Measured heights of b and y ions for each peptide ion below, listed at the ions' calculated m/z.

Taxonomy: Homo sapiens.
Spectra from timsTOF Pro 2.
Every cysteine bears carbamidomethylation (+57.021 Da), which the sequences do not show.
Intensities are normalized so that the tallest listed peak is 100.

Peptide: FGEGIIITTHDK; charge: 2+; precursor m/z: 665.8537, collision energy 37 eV
391.161 78 b4
399.199 43 y3
500.246 38 y4
504.245 27 b5
601.294 100 y5
617.329 35 b6
714.378 73 y6
730.413 35 b7
827.462 40 y7
940.546 60 y8
997.568 43 y9
1069.568 8 b10
1126.610 38 y10
1183.632 39 y11

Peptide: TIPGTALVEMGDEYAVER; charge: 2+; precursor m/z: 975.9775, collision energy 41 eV
215.139 49 b2
304.162 100 y2
312.192 6 b3
369.213 43 b4
403.230 60 y3
470.261 77 b5
474.267 45 y4
541.298 63 b6
637.330 45 y5
654.382 32 b7
753.451 47 b8
766.373 7 y6
881.400 53 y7
882.493 14 b9
938.421 82 y8
1013.534 35 b10
1069.462 27 y9
1198.505 66 y10
1297.573 28 y11
1314.625 35 b13
1410.657 60 y12
1477.688 15 b14
1582.742 42 y14
1639.763 21 y15

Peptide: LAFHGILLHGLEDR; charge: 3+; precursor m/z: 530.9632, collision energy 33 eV
363.680 68 y6^2
469.256 23 b4
526.277 63 b5
532.273 47 y4
561.817 83 y10^2
589.294 44 y5
630.346 78 y11^2
639.361 100 b6
726.353 60 y6
752.445 66 b7
839.437 41 y7
952.521 88 y8
1065.605 43 y9
1122.627 34 y10

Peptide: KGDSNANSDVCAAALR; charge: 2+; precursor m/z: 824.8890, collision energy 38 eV
288.203 100 y2
501.314 54 y5
502.226 38 b5
573.263 53 b6
661.345 35 y6
687.306 28 b7
760.413 15 y7
774.338 7 b8
889.365 61 b9
962.472 40 y9
988.433 49 b10
1076.515 15 y10
1147.552 13 y11
1520.676 24 y15

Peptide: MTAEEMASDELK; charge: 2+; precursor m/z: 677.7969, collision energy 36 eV
233.095 39 b2
260.197 29 y2
304.133 71 b3
389.239 37 y3
433.175 52 b4
504.266 51 y4
562.218 49 b5
591.298 41 y5
662.336 58 y6
693.258 19 b6
764.295 15 b7
793.376 48 y7
922.419 74 y8
1051.461 100 y9
1122.498 53 y10
1223.546 19 y11

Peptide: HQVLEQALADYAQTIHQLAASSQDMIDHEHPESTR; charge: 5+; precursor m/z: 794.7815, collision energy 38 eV
266.125 62 b2
365.193 26 b3
368.193 54 b6^2
403.711 48 b7^2
460.253 58 b8^2
478.277 37 b4
496.731 56 y8^2
554.244 35 y9^2
589.294 72 y5
607.320 69 b5
634.817 80 b11^2
676.307 50 y11^2
726.353 39 y6
733.820 43 y12^2
734.365 43 b13^2
735.378 48 b6
806.416 78 b7
841.365 69 y14^2
841.431 55 b15^2
884.881 76 y15^2
919.500 70 b8
955.919 37 y17^2
992.454 46 y8
1012.461 100 y18^2
1066.050 50 b19^2
1076.490 52 y19^2
1105.564 30 b10
1145.019 46 y20^2
1252.085 38 y22^2
1268.627 28 b11
1351.606 15 y11
1351.633 35 y24^2
1433.165 39 y25^2

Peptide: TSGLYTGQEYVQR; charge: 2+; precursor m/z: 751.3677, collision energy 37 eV
303.178 73 y2
359.193 100 b4
402.246 83 y3
522.256 45 b5
565.309 66 y4
623.304 49 b6
694.352 60 y5
822.410 38 y6
879.432 82 y7
980.480 85 y8
1143.543 75 y9
1313.648 37 y11

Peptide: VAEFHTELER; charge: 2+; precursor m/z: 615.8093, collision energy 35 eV
300.155 15 b3
304.162 23 y2
417.246 25 y3
447.224 14 b4
546.288 2 y4
584.283 13 b5
647.336 100 y5
685.330 27 b6
784.395 68 y6
814.373 16 b7
927.457 17 b8
931.463 29 y7
1060.506 17 y8
1131.543 19 y9

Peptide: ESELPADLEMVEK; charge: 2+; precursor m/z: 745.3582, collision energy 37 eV
217.082 42 b2
346.124 100 b3
635.307 54 y5
748.391 66 y6
863.418 9 y7
934.455 28 y8
1031.508 94 y9
1144.592 36 y10
1273.634 17 y11
1360.667 27 y12

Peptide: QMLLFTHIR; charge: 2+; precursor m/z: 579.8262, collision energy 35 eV
288.203 48 y2
373.190 33 b3
526.310 47 y4
673.378 100 y5
786.462 74 y6
899.546 26 y7

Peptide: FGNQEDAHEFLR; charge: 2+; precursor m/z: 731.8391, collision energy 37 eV
564.314 31 y4
691.268 100 b6
701.373 86 y5
762.305 53 b7
772.410 74 y6
887.437 64 y7
1016.480 60 y8
1028.407 80 b9
1175.475 89 b10